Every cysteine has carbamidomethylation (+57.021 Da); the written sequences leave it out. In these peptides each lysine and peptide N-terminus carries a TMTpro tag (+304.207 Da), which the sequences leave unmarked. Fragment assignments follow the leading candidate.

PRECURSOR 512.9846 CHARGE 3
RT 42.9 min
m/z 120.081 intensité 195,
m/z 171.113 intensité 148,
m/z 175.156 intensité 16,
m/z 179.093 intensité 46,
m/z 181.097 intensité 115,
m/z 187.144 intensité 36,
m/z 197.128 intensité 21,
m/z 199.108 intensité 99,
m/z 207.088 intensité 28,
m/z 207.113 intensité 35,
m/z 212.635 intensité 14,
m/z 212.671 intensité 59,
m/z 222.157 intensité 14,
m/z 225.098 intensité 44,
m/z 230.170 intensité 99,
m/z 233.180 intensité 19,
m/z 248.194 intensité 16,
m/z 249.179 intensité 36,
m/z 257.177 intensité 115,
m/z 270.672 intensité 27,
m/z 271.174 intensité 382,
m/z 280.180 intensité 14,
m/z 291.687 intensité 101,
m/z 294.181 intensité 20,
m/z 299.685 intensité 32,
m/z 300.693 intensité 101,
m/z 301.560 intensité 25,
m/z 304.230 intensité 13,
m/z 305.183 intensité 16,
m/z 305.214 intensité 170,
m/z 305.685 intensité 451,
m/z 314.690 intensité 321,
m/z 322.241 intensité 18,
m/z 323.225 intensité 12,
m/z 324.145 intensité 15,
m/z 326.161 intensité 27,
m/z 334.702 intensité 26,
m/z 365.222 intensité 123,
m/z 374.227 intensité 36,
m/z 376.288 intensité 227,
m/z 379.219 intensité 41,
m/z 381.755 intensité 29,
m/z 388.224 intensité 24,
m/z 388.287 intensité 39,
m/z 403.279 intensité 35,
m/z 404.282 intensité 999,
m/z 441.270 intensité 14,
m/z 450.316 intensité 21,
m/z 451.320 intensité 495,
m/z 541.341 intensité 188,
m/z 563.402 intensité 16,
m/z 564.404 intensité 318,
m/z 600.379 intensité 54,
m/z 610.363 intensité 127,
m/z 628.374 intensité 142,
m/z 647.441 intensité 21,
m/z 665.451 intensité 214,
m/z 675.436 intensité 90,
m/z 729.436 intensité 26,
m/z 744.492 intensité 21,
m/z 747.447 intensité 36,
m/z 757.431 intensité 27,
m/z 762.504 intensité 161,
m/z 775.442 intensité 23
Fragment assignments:
451.320,y1 +K
564.404,y2 +L
665.451,y3 +T
762.504,y4 +P
381.755,y4++
404.282,b1 +V
541.341,b2 +H
271.174,b2++
628.374,b3 +S
314.690,b3++
775.442,b4 +F
388.224,b4++
647.441,y3-H2O
744.492,y4-H2O
610.363,b3-H2O
305.685,b3-H2O++
757.431,b4-H2O
379.219,b4-H2O++
376.288,a1
600.379,a3
747.447,a4
171.113,int(PT-CO)
181.097,int(PT-H2O)
199.108,int(PT)
207.088,int(HS-H2O)
225.098,int(HS)
120.081,immonium F
305.214,cleaved tag
Proposed peptide: VHSFPTLK - very high, 99%
Precursor mass error: -0.1 ppm
Share of listed intensity explained: 79%
Bonds covered: 7 of 7
Protein: Protein disulfide-isomerase (P4hb, P04785)
Protein positions: 439-446
Measured neutral mass: 1535.932 Da
Residues the ladder does not order: none

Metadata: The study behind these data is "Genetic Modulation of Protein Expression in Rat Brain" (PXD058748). Sample from Rattus norvegicus. Experimental condition: material: whole brain. Digestion of the proteins employed trypsin. Run on Orbitrap Fusion, fragmented with HCD.